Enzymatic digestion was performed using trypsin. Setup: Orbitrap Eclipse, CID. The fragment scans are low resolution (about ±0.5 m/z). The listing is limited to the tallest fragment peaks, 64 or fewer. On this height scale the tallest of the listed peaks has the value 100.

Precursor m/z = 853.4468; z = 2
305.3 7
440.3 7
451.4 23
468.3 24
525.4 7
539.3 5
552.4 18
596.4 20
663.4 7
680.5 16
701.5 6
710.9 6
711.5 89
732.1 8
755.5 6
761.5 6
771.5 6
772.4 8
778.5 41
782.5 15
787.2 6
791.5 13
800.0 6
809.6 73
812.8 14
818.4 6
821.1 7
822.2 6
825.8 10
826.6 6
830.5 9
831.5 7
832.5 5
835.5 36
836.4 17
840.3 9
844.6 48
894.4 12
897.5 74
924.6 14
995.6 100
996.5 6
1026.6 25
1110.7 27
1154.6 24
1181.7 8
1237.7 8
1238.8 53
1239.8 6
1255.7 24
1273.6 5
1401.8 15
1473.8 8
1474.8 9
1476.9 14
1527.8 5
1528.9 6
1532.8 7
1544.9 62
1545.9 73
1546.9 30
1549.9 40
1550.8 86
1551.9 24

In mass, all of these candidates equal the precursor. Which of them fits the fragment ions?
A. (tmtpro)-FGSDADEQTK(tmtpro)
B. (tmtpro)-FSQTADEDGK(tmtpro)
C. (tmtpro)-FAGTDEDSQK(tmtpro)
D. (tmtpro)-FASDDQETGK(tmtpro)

(tmtpro)-FGSDADEQTK(tmtpro), choice A. Count of matched b and y ions: 14 for A, 3 for B, 2 for C and 3 for D.

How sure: high, 99%
Fragment assignments:
| m/z | ion |
|---|---|
| 451.4 | y1 |
| 552.4 | y2 |
| 680.5 | y3 |
| 809.6 | y4 |
| 924.6 | y5 |
| 995.6 | y6 |
| 1110.7 | y7 |
| 596.4 | b3 |
| 711.5 | b4 |
| 782.5 | b5 |
| 897.5 | b6 |
| 1026.6 | b7 |
| 1154.6 | b8 |
| 1255.7 | b9 |
| 663.4 | y3-NH3 |
| 791.5 | y4-H2O |
| 1237.7 | b9-H2O or y9-NH3 |
| 844.6 | prec-H2O++ |
| 996.5 | y6 isotope |